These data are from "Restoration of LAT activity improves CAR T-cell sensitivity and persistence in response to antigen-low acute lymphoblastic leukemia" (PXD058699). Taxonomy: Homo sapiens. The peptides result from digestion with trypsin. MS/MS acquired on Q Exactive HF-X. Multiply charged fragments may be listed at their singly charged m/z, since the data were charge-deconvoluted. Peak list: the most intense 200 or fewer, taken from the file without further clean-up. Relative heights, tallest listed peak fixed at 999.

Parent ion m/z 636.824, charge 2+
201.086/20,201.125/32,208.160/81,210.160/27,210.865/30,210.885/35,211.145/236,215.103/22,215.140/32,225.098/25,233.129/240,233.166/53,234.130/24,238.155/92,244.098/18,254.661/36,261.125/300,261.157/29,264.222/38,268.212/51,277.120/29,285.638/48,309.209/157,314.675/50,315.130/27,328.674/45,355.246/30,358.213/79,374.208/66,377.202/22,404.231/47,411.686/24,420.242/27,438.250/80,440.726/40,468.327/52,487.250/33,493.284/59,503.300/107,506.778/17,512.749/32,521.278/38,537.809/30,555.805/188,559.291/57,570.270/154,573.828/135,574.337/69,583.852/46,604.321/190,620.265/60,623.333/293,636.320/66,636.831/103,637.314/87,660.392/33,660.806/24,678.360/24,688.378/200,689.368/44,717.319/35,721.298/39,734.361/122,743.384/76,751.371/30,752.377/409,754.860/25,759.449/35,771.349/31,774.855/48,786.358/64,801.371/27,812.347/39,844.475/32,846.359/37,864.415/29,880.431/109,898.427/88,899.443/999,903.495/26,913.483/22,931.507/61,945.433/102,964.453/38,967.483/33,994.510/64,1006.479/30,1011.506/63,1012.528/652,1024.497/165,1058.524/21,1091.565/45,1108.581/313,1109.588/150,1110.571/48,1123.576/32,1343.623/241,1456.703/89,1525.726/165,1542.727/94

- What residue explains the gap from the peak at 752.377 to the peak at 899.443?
  Observed 147.066, residue mass 147.068, matched to phenylalanine (F).

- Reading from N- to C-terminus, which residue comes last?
  K, that is, lysine.

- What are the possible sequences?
  1. YPLFEGQETGK[Label:2H(4)] (confidence 0.99)

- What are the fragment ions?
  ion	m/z
y2	208.160
y3	309.209
y4	438.250
y6	623.333
y7	752.377
y8	899.443
y9	1012.528
b2	261.125
b3	374.208
b4	521.278
b8	964.453
y4-H2O	420.242
y7-H2O	734.361
y9-H2O	994.510
y10-H2O	1091.565
a2	233.129
a4	493.284
parent++	636.831
int PL	211.145
int FE	277.120
int EGQ	315.130
int PLF	358.213
a2 isotope	234.130

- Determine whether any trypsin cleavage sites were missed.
  None were missed.

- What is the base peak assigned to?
  m/z 899.443 is identified as y8, representing the last 8 residues (FEGQETGK), charge 1+.

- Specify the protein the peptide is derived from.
  Glycine--tRNA ligase (GARS1, P41250), residues 723 to 733.